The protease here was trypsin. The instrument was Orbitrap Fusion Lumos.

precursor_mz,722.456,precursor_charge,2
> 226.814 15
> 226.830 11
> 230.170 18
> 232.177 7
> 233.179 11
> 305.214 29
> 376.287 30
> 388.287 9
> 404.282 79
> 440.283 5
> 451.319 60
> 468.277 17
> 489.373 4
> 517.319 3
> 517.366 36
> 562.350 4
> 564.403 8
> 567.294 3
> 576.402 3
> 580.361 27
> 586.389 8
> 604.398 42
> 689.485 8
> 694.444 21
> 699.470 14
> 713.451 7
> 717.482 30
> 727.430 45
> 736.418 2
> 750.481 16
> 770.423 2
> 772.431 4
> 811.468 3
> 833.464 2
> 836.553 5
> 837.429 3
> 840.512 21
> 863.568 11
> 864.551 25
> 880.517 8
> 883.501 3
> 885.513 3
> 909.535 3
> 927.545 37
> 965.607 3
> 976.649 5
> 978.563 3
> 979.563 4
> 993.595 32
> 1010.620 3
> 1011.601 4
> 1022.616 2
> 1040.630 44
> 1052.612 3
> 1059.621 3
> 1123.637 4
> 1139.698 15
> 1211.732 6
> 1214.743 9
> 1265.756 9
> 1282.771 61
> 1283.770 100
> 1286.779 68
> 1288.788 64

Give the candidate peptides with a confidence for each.
(+304.21)-VLSLFEK(+304.21)
Assignment confidence: near certain, 99%
Alternative assignments: nothing close

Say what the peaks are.
305.214 cleaved tag; 376.287 a(1); 404.282 b(1); 451.319 y(1); 489.373 a(2); 517.366 b(2); 562.350 y(2)-H2O; 576.402 a(3); 580.361 y(2); 586.389 b(3)-H2O; 604.398 b(3); 689.485 a(4); 699.470 b(4)-H2O; 713.451 precursor-H2O^2+; 717.482 b(4); 727.430 y(3); 836.553 a(5); 840.512 y(4); 864.551 b(5); 909.535 y(5)-H2O; 927.545 y(5); 993.595 b(6); 1022.616 y(6)-H2O; 1040.630 y(6)

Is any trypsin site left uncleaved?
None present.